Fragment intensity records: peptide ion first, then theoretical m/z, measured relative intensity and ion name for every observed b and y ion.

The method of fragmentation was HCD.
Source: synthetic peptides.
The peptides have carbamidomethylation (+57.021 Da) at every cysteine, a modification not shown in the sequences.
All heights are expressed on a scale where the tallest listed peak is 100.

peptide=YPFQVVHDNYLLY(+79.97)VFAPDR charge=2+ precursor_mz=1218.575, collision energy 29
387.199 : 100 y3
1702.762 : 60 y13
734.387 : 51 b6
1088.517 : 49 y17^2
175.119 : 43 y1
605.304 : 42 y5
635.319 : 42 b5
1450.677 : 40 y11
458.236 : 35 y4
986.473 : 35 b8
1565.704 : 35 y12
947.402 : 34 y7
871.446 : 31 b7
704.373 : 30 y6
536.250 : 29 b4
1137.043 : 29 y18^2
1173.570 : 29 y9
1801.831 : 28 y14
1060.486 : 26 y8
1100.516 : 15 b9
1336.634 : 15 y10
851.885 : 14 y13^2
1263.579 : 14 b10
1376.663 : 14 b11
1014.983 : 13 y16^2
1489.747 : 13 b12
261.123 : 12 b2
408.192 : 10 b3
950.953 : 7 y15^2
1732.777 : 7 b13
1900.899 : 6 y15
901.419 : 5 y14^2
1831.845 : 5 b14

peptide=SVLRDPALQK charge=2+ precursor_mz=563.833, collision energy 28
571.320 : 100 b5
852.494 : 89 b8
556.345 : 79 y5
147.113 : 56 y1
739.410 : 50 b7
980.552 : 44 b9
275.171 : 16 y2
388.255 : 10 y3
470.782 : 7 y8^2
187.108 : 6 b2
426.751 : 6 b8^2

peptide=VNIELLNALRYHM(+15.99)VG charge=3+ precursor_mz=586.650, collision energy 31
214.119 : 100 b2
716.374 : 62 y12^2
651.853 : 57 y11^2
772.916 : 47 y13^2
595.311 : 31 y10^2
829.938 : 26 y14^2
1076.531 : 19 y9
322.143 : 17 y3
538.769 : 15 y9^2
778.366 : 11 y6
327.203 : 9 b3
459.202 : 9 y4
891.451 : 9 y7
962.488 : 8 y8
1189.615 : 7 y10
622.265 : 5 y5
792.422 : 5 b13^2
456.245 : 3 b4
569.329 : 3 b5
175.108 : 2 y2
481.747 : 2 y8^2
1302.699 : 2 y11

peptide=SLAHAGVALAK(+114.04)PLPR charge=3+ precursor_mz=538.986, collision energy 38
482.309 : 100 y4
707.383 : 31 b8
636.346 : 20 b7
795.484 : 19 y6
272.172 : 16 y2
724.446 : 13 y5
537.278 : 11 b6
820.468 : 11 b9
480.257 : 10 b5
409.219 : 9 b4
175.119 : 8 y1
891.505 : 8 b10
201.123 : 5 b2
241.658 : 5 y4^2
385.256 : 5 y3
362.727 : 4 y5^2
979.605 : 2 y8
1206.732 : 2 y11

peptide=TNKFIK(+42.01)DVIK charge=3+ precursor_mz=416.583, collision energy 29
147.113 : 100 y1
644.398 : 94 y5
260.197 : 83 y2
474.292 : 83 y4
904.550 : 73 y7
516.826 : 50 y8^2
757.482 : 48 y6
491.261 : 47 b4
359.265 : 39 y3
573.848 : 35 y9^2
604.345 : 30 b5
216.098 : 25 b2
889.478 : 15 b7
322.703 : 14 y5^2
344.193 : 11 b3
379.245 : 10 y6^2

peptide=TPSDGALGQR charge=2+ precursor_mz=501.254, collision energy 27
450.730 : 100 y9^2
803.401 : 46 y8
601.342 : 22 y6
199.108 : 19 b2
716.369 : 17 y7
360.199 : 13 y3
473.283 : 12 y4
401.167 : 7 b4
544.320 : 5 y5
900.453 : 4 y9
286.140 : 3 b3
402.204 : 3 y8^2
175.119 : 2 y1
529.225 : 2 b6
642.309 : 2 b7
303.178 : 1 y2

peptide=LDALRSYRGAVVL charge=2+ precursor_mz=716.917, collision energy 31
602.862 : 100 y11^2
660.375 : 37 y12^2
651.370 : 9 b12^2
231.170 : 5 y2
488.272 : 5 b8^2
229.118 : 4 b2
300.155 : 4 b3
601.836 : 4 b11^2
864.494 : 4 y8
552.301 : 2 b10^2
569.341 : 2 b5
132.102 : 1 y1
516.783 : 1 b9^2
567.343 : 1 y10^2
777.462 : 1 y7

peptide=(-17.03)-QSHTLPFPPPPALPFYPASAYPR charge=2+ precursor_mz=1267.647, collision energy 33
437.178 : 100 b4
550.262 : 95 b5
870.959 : 52 y16^2
1740.911 : 49 y16
794.383 : 35 b7
773.906 : 30 y14^2
1168.579 : 23 y10
1643.858 : 23 y15
336.130 : 22 b3
1985.032 : 19 y18
822.433 : 18 y15^2
1546.805 : 18 y14
761.394 : 14 y7
647.315 : 12 b6
1449.753 : 8 y13
891.436 : 7 b8
272.172 : 5 y2
1887.979 : 4 y17
924.457 : 3 y8
1281.663 : 3 y11
1366.715 : 3 b13
175.119 : 2 y1
593.304 : 2 y5
725.380 : 1 y13^2
988.489 : 1 b9
1071.526 : 1 y9
1253.631 : 1 b12
1352.700 : 1 y12

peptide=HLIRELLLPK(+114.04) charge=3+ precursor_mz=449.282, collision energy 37
875.546 : 100 b7
438.277 : 88 b7^2
381.735 : 73 b6^2
762.462 : 44 b6
988.630 : 41 b8
494.819 : 28 b8^2
325.193 : 23 b5^2
251.150 : 21 b2
358.208 : 16 y2
261.156 : 11 y1
649.378 : 8 b5
520.335 : 3 b4
364.234 : 2 b3
260.671 : 1 b4^2

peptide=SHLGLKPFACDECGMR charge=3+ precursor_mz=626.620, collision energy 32
225.098 : 100 b2
1242.470 : 84 y10
998.349 : 30 y8
827.381 : 29 y14^2
338.182 : 27 b3
927.312 : 25 y7
621.739 : 23 y10^2
770.839 : 19 y13^2
652.254 : 16 y5
685.786 : 16 y11^2
767.281 : 14 y6
1145.417 : 13 y9
523.212 : 10 y4
508.288 : 7 b5
395.204 : 6 b4
175.119 : 5 y1
363.181 : 4 y3
440.756 : 3 b8^2
464.160 : 3 y7^2
636.383 : 3 b6
367.221 : 2 b7^2
476.274 : 2 b9^2
742.328 : 2 y12^2
951.541 : 2 b9

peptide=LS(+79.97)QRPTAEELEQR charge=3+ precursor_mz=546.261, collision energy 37
303.178 : 100 y2
545.304 : 76 y4
1072.527 : 72 y9
674.347 : 62 y5
432.220 : 59 y3
175.119 : 55 y1
382.179 : 46 b6^2
803.389 : 37 y6
678.847 : 36 y11^2
874.427 : 18 y7
614.818 : 14 y10^2
536.767 : 11 y9^2
975.474 : 10 y8
273.156 : 3 y4^2
281.090 : 3 b2
417.697 : 3 b7^2

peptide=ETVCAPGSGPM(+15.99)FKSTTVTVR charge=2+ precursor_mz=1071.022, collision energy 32
790.909 : 100 y15^2
1580.810 : 49 y15
763.431 : 32 y7
175.119 : 17 y1
375.235 : 16 y3
826.427 : 16 y16^2
891.526 : 15 y8
906.443 : 14 y17^2
490.197 : 12 b4
1339.704 : 11 y12
231.098 : 10 b2
330.166 : 10 b3
561.234 : 8 b5
575.351 : 8 y5
676.399 : 8 y6
1038.594 : 8 y9
713.872 : 7 y13^2
1282.682 : 7 y11
641.845 : 6 y11^2
670.356 : 6 y12^2
474.303 : 5 y4
1483.757 : 5 y14
274.187 : 4 y2
742.382 : 4 y14^2
802.340 : 4 b8
955.977 : 4 y18^2
1651.847 : 4 y16
1006.501 : 3 y19^2

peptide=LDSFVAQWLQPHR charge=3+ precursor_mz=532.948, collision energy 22
684.862 : 100 y11^2
229.118 : 50 b2
567.812 : 42 y9^2
742.376 : 41 y12^2
518.278 : 38 y8^2
409.231 : 35 y3
537.289 : 18 y4
641.346 : 17 y10^2
650.373 : 9 y5
316.150 : 8 b3
836.453 : 7 y6
482.759 : 6 y7^2
175.119 : 4 y1
418.730 : 4 y6^2
562.287 : 4 b5
205.119 : 3 y3^2
947.462 : 3 b8
269.148 : 2 y4^2
325.690 : 2 y5^2
463.219 : 2 b4
633.324 : 2 b6
761.383 : 2 b7
964.511 : 2 y7
1035.548 : 2 y8

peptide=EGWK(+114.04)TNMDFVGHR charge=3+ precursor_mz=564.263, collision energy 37
369.199 : 100 y3
468.268 : 71 y4
615.336 : 71 y5
175.119 : 53 y1
730.363 : 53 y6
861.404 : 14 y7
1076.494 : 13 y9
312.178 : 12 y2
975.447 : 10 y8
187.071 : 5 b2
185.103 : 4 y3^2
234.638 : 3 y4^2
308.172 : 3 y5^2
156.593 : 2 y2^2